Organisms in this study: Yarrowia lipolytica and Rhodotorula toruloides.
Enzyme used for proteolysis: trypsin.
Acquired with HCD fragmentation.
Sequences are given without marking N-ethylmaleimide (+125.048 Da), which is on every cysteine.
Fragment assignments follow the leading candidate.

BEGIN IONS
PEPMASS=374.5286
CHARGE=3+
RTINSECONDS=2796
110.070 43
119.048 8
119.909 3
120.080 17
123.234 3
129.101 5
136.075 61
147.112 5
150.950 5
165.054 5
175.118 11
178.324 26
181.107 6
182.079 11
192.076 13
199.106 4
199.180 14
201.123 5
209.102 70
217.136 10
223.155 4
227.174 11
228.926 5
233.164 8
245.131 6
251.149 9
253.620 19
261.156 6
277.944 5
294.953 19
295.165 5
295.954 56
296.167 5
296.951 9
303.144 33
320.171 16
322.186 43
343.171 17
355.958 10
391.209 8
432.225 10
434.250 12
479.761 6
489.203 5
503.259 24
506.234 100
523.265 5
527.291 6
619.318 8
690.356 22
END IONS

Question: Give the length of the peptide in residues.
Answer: 9 residues.

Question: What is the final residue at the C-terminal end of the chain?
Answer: Y, tyrosine.

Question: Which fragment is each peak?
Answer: 110.070 = imm H, 136.075 = imm Y, 181.107 = AH-CO internal, 182.079 = y1, 209.102 = AH internal, 223.155 = HL-CO internal, 251.149 = HL internal, 253.620 = b4++, 295.165 = y2, 303.144 = b2-NH3, 320.171 = b2, 322.186 = IAH internal, 343.171 = RAD internal, 391.209 = b3, 432.225 = y3, 479.761 = y8++, 489.203 = b4-NH3, 503.259 = y4, 506.234 = b4, 619.318 = b5, 690.356 = b6

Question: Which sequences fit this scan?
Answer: {"YRADIAHLY": 0.99}

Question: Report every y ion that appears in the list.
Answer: y1, y2, y3, y4 and y8.

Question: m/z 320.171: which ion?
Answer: m/z 320.171, ion b2, the first 2 residues (YR), charge 1+.

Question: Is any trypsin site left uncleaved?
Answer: 1, on the C-terminal side of R2.